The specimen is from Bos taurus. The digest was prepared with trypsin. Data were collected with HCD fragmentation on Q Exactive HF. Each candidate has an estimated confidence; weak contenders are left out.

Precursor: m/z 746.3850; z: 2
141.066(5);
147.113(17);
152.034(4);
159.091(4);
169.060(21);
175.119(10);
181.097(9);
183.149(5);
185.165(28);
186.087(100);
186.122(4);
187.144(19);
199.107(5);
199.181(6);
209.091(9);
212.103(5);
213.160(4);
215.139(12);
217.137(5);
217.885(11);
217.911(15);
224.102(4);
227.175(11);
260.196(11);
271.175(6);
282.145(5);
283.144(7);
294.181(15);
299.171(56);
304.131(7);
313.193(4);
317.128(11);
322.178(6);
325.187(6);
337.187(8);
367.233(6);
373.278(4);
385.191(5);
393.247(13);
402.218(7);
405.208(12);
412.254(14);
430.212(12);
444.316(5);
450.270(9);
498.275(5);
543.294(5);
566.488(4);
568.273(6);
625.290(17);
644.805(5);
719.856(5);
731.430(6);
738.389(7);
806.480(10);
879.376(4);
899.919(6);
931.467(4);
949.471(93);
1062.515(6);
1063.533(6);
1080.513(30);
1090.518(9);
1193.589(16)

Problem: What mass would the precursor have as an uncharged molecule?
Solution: 1490.755 Da [(m/z − 1.00728) × 2].

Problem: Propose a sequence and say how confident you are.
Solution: GQILMPNIGYGSNK, probability 99%

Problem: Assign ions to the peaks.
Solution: 186.087 b2+; 949.471 y9+; 299.171 b3+; 1080.513 y10+; 169.060 b2-NH3+; 625.290 y6+; 147.113 y1+; 1193.589 y11+; 412.254 b4+; 405.208 y4+; 227.175 int IL; 325.187 int PNI; 271.175 a3+; 568.273 y5+; 199.181 int IL-CO; 543.294 b5+; 212.103 int PN; 282.145 b3-NH3+; 931.467 y9-H2O+
Another precursor seems to contribute: EPIVGSTDYGKDEDSAEALLK/3 at m/z 746.37, with 260.196 y2+; 373.278 y3+; 444.316 y4+; 731.430 y7+; 1090.518 y10+